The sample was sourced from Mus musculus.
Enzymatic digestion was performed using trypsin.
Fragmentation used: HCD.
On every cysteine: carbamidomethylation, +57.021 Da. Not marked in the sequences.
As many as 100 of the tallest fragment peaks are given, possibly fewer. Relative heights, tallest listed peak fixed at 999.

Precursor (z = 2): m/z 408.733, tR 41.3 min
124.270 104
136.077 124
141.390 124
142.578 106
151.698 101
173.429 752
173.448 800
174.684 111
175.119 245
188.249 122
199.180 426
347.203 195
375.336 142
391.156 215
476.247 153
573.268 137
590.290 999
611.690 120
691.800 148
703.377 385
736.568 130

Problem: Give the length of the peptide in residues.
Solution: 7 residues.

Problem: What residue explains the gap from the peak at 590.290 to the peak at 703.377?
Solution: Between the peaks lies a gap of 113.087, matching leucine or isoleucine (L/I), for which the residue mass is 113.084.

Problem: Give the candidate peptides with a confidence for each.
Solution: {"LLNEATR": "very high"}

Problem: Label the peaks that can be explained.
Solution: y_5 at 590.290, a_2 at 199.180, y_6 at 703.377, y_1 at 175.119, y_3 at 347.203, y_4 at 476.247, y_5-NH3 at 573.268